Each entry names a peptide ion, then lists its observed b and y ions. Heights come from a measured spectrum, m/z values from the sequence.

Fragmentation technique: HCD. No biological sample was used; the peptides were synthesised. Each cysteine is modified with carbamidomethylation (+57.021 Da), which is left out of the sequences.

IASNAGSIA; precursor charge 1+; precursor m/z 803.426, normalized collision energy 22
185.128 Th, 2 b2
347.193 Th, 2 y4
386.203 Th, 13 b4
418.230 Th, 11 y5
457.241 Th, 46 b5
514.262 Th, 23 b6
532.273 Th, 14 y6
601.294 Th, 60 b7
619.305 Th, 30 y7
690.342 Th, 3 y8
714.378 Th, 100 b8

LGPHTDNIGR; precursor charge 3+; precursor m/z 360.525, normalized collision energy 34
171.113 Th, 12 b2
175.119 Th, 42 y1
232.140 Th, 66 y2
345.224 Th, 26 y3
405.224 Th, 3 b4
406.704 Th, 31 y7²⁺
455.230 Th, 5 y8²⁺
459.267 Th, 61 y4
483.741 Th, 7 y9²⁺
574.294 Th, 37 y5
621.299 Th, 4 b6
675.342 Th, 100 y6
735.342 Th, 5 b7
812.401 Th, 36 y7

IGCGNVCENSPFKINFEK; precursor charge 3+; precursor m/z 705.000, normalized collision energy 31
147.113 Th, 45 y1
171.113 Th, 41 b2
276.155 Th, 28 y2
331.143 Th, 25 b3
388.165 Th, 5 b4
389.727 Th, 4 y6²⁺
423.224 Th, 34 y3
463.261 Th, 2 y7²⁺
502.208 Th, 7 b5
511.787 Th, 24 y8²⁺
537.267 Th, 66 y4
555.303 Th, 11 y9²⁺
601.276 Th, 7 b6
612.325 Th, 15 y10²⁺
650.351 Th, 42 y5
676.846 Th, 21 y11²⁺
756.861 Th, 100 y12²⁺
761.307 Th, 5 b7
778.446 Th, 24 y6
806.395 Th, 33 y13²⁺
863.417 Th, 26 y14²⁺
890.349 Th, 3 b8
891.928 Th, 63 y15²⁺
919.422 Th, 2 b16²⁺
925.514 Th, 9 y7
971.943 Th, 22 y16²⁺
983.943 Th, 3 b17²⁺
1000.454 Th, 77 y17²⁺
1022.567 Th, 72 y8
1109.599 Th, 19 y9
1223.642 Th, 26 y10
1352.684 Th, 14 y11
1463.641 Th, 3 b13
1512.715 Th, 27 y12
1611.784 Th, 3 y13

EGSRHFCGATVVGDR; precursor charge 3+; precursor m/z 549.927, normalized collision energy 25
175.119 Th, 26 y1
323.680 Th, 5 y6²⁺
347.167 Th, 47 y3
357.670 Th, 21 b6²⁺
437.685 Th, 53 b7²⁺
446.236 Th, 100 y4
466.196 Th, 42 b8²⁺
467.724 Th, 11 y9²⁺
501.714 Th, 89 b9²⁺
541.258 Th, 32 y10²⁺
545.304 Th, 63 y5
552.238 Th, 84 b10²⁺
567.263 Th, 42 b5
601.772 Th, 32 b11²⁺
646.352 Th, 89 y6
651.306 Th, 16 b12²⁺
714.332 Th, 16 b6
717.389 Th, 16 y7
731.354 Th, 5 y13²⁺
737.331 Th, 16 b14²⁺
759.865 Th, 11 y14²⁺
774.410 Th, 68 y8
934.441 Th, 32 y9
1002.421 Th, 11 b9

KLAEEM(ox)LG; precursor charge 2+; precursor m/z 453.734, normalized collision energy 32
189.123 Th, 43 y2
242.186 Th, 12 b2
286.158 Th, 5 b5²⁺
313.223 Th, 18 b3
336.159 Th, 5 y3
359.676 Th, 12 b6²⁺
442.266 Th, 21 b4
571.309 Th, 100 b5
718.344 Th, 82 b6

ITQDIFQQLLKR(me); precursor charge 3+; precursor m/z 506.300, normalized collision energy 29
189.135 Th, 10 y1
215.139 Th, 18 b2
317.230 Th, 6 y2
400.261 Th, 5 y6²⁺
430.314 Th, 8 y3
458.225 Th, 5 b4
473.795 Th, 25 y7²⁺
530.337 Th, 23 y8²⁺
543.398 Th, 10 y4
587.851 Th, 53 y9²⁺
651.880 Th, 63 y10²⁺
671.456 Th, 15 y5
702.404 Th, 100 y11²⁺
799.515 Th, 14 y6
946.583 Th, 21 y7
1059.667 Th, 5 y8
1174.694 Th, 7 y9

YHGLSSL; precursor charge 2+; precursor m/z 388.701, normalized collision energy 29
110.071 Th, 25 Imm-H
132.102 Th, 100 y1
219.134 Th, 29 y2
301.130 Th, 58 b2
358.151 Th, 46 b3
471.235 Th, 12 b4
558.267 Th, 8 b5
645.299 Th, 21 b6

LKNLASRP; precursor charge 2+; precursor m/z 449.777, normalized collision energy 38
116.071 Th, 8 y1
242.186 Th, 11 b2
272.172 Th, 2 y2
356.229 Th, 7 b3
359.204 Th, 7 y3
393.235 Th, 16 y7²⁺
430.241 Th, 22 y4
543.325 Th, 24 y5
657.368 Th, 100 y6
785.463 Th, 6 y7

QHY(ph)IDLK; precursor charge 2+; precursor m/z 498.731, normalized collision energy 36
147.113 Th, 99 y1
260.197 Th, 100 y2
266.125 Th, 6 b2
375.224 Th, 9 y3
434.702 Th, 3 y6²⁺
488.308 Th, 5 y4
509.154 Th, 4 b3
731.338 Th, 12 y5
737.265 Th, 1 b5
850.349 Th, 2 b6